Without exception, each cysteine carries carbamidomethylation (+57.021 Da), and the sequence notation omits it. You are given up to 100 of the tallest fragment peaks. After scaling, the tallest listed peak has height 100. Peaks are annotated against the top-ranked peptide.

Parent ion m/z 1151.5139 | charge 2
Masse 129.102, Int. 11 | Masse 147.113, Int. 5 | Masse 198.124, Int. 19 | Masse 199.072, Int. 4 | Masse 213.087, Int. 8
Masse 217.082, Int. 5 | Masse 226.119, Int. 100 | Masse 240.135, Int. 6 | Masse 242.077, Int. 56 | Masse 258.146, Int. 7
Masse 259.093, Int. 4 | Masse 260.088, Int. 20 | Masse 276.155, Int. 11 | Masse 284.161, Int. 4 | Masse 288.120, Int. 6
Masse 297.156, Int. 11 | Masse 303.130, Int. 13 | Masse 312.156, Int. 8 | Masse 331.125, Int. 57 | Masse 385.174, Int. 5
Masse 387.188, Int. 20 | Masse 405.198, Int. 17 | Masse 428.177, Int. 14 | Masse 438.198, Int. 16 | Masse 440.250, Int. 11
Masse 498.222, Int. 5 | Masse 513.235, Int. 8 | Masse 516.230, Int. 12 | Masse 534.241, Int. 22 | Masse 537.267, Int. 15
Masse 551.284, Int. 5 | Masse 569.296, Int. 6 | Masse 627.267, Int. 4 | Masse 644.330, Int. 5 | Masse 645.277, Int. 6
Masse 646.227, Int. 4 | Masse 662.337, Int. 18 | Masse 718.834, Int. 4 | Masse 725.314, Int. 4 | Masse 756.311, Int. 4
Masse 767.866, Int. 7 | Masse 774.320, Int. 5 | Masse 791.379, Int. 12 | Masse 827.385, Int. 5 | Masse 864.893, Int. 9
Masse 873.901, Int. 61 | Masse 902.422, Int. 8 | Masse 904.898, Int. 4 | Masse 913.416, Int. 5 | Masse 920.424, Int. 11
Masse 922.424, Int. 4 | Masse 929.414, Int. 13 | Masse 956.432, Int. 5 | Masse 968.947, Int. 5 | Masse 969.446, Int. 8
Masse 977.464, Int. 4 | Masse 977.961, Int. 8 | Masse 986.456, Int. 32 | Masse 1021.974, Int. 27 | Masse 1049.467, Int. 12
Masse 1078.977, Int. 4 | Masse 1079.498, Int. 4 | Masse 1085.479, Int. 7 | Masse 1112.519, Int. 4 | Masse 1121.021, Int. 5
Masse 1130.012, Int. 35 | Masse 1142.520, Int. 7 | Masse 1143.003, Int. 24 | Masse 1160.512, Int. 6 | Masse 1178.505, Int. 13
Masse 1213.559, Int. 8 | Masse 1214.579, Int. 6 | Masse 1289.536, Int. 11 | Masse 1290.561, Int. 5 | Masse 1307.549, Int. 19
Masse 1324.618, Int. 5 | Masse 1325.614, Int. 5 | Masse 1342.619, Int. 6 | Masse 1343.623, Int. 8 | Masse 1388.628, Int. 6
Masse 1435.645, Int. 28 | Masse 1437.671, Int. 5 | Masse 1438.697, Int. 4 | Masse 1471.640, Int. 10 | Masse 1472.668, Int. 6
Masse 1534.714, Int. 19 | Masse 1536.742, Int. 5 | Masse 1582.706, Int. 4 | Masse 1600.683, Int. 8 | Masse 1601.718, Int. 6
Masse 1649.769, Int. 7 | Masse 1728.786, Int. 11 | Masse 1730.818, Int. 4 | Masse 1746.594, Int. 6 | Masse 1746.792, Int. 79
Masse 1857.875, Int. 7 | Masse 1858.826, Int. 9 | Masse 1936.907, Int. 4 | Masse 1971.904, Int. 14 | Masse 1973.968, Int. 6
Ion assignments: y1 +K = 147.113 | y2 +E = 276.155 | y3 +E = 405.198 | y4 +E = 534.241 | y5 +K = 662.337 | y6 +E = 791.379 | y7 +E = 920.424 | y8 +E = 1049.467 | y9 +E = 1178.505 | y10 +E = 1307.549 | y11 +K = 1435.645 | y12 +V = 1534.714 | y12 2+ = 767.866 | y14 +PD = 1746.792 | y14 2+ = 873.901 | y16 +PQ = 1971.904 | y16 2+ = 986.456 | y17 2+ +A = 1021.974 | y18 2+ +D = 1079.498 | b2 +(+43.01)-TD = 260.088 | b3 +A = 331.125 | b4 +P = 428.177 | y1-H2O = 129.102 | y2-H2O = 258.146 | y3-H2O = 387.188 | y4-H2O = 516.230 | y5-H2O = 644.330 | y10-H2O = 1289.536 | y10-H2O 2+ = 645.277 | y14-H2O = 1728.786 | y14-H2O 2+ = 864.893 | y15-NH3 2+ = 929.414 | b2-H2O = 242.077 | b9-H2O = 977.464 | a3 = 303.130 | prec-H2O 2+ = 1142.520 | prec-NH3 2+ = 1143.003 | internal PQ-CO = 198.124 | internal PD = 213.087 | internal PQ = 226.119 | internal EE = 259.093 | internal APQ = 297.156 | internal PDV = 312.156 | internal PQPD = 438.198 | internal PDVK = 440.250 | internal PQPDV = 537.267 | internal PDVKE = 569.296
Interpretation: (+43.01)-TDAPQPDVKEEEEEKEEEK
P(correct): 99%
Modifications: carbamylation on the N-terminus; Theoretical neutral mass: 2301.0132 Da; Error: +0.0 ppm; Intensity explained: 74%; Backbone bonds with an ion: 17 of 18; Taxon: Homo sapiens; Measured neutral mass: 2301.013 Da; Residues whose order the peaks leave open: P6-D7

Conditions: Species: Homo sapiens. Experimental condition: clinical group: histologically normal; time: adult; material: monocytes; extract: basic reversed-phase peptide fractionation; method: basic reversed-phase fractionation, LTQ Orbitrap Elite; fraction: 16. The enzyme used for digestion was trypsin. Fragmentation was carried out by HCD.